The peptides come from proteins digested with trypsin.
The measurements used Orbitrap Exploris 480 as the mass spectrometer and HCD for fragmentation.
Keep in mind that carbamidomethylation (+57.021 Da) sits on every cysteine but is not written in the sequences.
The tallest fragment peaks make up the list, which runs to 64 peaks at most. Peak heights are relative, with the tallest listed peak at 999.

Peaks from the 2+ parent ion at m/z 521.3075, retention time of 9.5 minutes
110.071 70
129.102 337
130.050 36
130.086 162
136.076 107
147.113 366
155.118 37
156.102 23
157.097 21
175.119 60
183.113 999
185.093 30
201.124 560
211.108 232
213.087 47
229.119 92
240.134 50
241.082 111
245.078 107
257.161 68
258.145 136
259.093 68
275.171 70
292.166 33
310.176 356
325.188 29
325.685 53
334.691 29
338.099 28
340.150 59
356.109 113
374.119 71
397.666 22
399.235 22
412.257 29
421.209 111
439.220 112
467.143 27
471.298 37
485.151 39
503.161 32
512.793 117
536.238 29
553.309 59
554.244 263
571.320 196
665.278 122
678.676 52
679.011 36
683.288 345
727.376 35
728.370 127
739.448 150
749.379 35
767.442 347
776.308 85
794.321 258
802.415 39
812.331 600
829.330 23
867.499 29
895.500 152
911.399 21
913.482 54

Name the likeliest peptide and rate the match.
* RLEATPVQK [0.99]

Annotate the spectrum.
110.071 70 none
129.102 337 y1-H2O
130.050 36 none
130.086 162 y1-NH3
136.076 107 none
147.113 366 y1
155.118 37 none
156.102 23 none
157.097 21 none
175.119 60 none
183.113 999 none
185.093 30 none
201.124 560 none
211.108 232 none
213.087 47 none
229.119 92 none
240.134 50 none
241.082 111 none
245.078 107 none
257.161 68 y2-H2O
258.145 136 y2-NH3
259.093 68 none
275.171 70 y2
292.166 33 none
310.176 356 none
325.188 29 internal-PVQ
325.685 53 b6-H2O^2
334.691 29 b6^2
338.099 28 none
340.150 59 none
356.109 113 none
374.119 71 none
397.666 22 none
399.235 22 b3
412.257 29 none
421.209 111 none
439.220 112 none
467.143 27 none
471.298 37 y4
485.151 39 none
503.161 32 none
512.793 117 precursor-NH3^2
536.238 29 none
553.309 59 b5-H2O
554.244 263 none
571.320 196 b5
665.278 122 none
678.676 52 none
679.011 36 none
683.288 345 none
727.376 35 none
728.370 127 none
739.448 150 a7
749.379 35 none
767.442 347 b7
776.308 85 none
794.321 258 none
802.415 39 none
812.331 600 none
829.330 23 none
867.499 29 y8-H2O
895.500 152 b8
911.399 21 none
913.482 54 none
Apparently also in the isolation window: EVEEDEYK, charge 2, m/z 520.73; its peaks: 229.119: b2 | 310.176: y2 | 439.220: y3 | 554.244: y4 | 683.288: y5 | 812.331: y6 | 911.399: y7